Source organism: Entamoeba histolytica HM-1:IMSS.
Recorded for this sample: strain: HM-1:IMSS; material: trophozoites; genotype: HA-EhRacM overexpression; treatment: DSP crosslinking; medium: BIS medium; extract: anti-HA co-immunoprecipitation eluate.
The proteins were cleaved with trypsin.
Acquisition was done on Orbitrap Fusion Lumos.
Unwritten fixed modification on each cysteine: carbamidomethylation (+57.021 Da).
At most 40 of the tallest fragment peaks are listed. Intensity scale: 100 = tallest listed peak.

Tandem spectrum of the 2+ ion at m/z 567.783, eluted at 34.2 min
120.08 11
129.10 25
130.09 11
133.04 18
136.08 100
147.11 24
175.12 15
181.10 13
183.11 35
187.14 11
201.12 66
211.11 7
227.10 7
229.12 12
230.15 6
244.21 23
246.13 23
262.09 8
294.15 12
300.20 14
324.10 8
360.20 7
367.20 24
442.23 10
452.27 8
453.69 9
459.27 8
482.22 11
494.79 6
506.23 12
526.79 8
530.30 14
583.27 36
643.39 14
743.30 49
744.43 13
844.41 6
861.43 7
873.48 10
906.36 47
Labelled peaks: y1 +R at 175.12, y3 +AN at 360.20, y4 +V at 459.27, y5 +A at 530.30, y6 +L at 643.39, y7 +T at 744.43, y8 +E at 873.48, b3 +GGM[Oxidation] at 262.09
Match: GGM[Oxidation]ETLAVANR - strong, 90%
Molecular formula: C45H79N15O17S | Calculated monoisotopic mass: 1133.5499 Da | Cleavages seen: 7 of 10 | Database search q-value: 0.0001 | Protein match: Uncharacterized protein (EHI_083620, C4M946) | Measured neutral mass: 1133.551 Da | Residues the ladder does not order: G1-M3, A9-N10